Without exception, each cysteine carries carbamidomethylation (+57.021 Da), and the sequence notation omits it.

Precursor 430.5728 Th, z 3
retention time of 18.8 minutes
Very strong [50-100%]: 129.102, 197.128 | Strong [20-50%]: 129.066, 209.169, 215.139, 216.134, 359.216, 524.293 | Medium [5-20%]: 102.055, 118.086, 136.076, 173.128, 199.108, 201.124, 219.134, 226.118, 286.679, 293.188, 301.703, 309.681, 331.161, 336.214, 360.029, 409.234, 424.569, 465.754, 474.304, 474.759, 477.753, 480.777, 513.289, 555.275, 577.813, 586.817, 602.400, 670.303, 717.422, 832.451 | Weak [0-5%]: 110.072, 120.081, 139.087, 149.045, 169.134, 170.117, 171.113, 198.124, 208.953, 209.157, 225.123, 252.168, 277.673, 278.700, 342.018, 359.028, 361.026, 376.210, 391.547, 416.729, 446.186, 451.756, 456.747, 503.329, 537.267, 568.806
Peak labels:
| m/z | ion |
|---|---|
| 215.139 | a2 |
| 359.216 | y6^2+ |
| 524.293 | y9^2+ |
| 216.134 | SK internal |
| 118.086 | y1 |
| 555.275 | b5-H2O |
| 424.569 | prec-H2O^3+ |
| 219.134 | y2 |
| 301.703 | y5^2+ |
| 832.451 | y7 |
| 602.400 | y5 |
| 102.055 | a1 |
| 474.304 | y4 |
| 480.777 | y8^2+ |
| 586.817 | b10^2+ |
| 331.161 | SKD internal |
| 293.188 | y5-NH3^2+ |
| 717.422 | y6 |
| 201.124 | y2-H2O |
| 577.813 | b10-H2O^2+ |
| 670.303 | b6-H2O |
| 477.753 | b8-H2O^2+ |
| 446.186 | SKDD internal |
| 198.124 | SK-H2O internal |
| 225.123 | b2-H2O |
| 416.729 | y7^2+ |
Best candidate: EISKDDKRVTV, probability 99%
Modified residues: none | Elemental formula: C54H96N16O20 | Calculated mass: 1288.6987 Da | Error: -1.6 ppm | Bonds covered: 8 of 10 | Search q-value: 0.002 | Observed mass: 1288.697 Da | Specificity: one end was not made by the enzyme

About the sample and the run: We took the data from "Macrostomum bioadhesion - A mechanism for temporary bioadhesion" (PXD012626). This one is from Macrostomum lignano. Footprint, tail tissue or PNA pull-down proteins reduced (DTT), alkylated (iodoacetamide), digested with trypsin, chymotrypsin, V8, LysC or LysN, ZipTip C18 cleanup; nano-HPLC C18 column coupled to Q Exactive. Recorded for this sample: strain: DV1; material: adhesive footprints. Proteins were subjected to digestion with chymotrypsin. Fragmentation: HCD; instrument: Q Exactive.